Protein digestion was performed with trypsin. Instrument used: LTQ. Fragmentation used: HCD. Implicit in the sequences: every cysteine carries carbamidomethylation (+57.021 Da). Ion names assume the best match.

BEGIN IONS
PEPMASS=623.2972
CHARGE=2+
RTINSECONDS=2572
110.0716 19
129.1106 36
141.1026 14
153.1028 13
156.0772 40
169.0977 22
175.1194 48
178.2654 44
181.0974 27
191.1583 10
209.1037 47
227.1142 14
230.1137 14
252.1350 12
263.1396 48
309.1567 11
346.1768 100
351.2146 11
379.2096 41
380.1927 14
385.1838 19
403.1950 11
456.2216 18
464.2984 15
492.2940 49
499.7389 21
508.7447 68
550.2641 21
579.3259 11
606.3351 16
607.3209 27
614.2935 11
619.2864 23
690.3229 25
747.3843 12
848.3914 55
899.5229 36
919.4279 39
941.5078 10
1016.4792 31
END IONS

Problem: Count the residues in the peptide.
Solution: A total of 14 residues.

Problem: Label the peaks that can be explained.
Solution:
110.0716 → Imm-H
141.1026 → int(PA-CO)
156.0772 → y(1)
169.0977 → int(PA)
209.1037 → y(2)-H2O
227.1142 → y(2)
230.1137 → b(3)
309.1567 → b(4)-H2O
380.1927 → b(5)-H2O
385.1838 → y(4)
456.2216 → y(5)
499.7389 → y(11)-H2O^2
508.7447 → y(11)^2
550.2641 → y(12)-H2O^2
614.2935 → precursor-H2O^2
619.2864 → y(6)
690.3229 → y(7)
848.3914 → y(9)
919.4279 → y(10)
1016.4792 → y(11)

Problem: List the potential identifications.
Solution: AGTPAGTAYAGTAH - very strong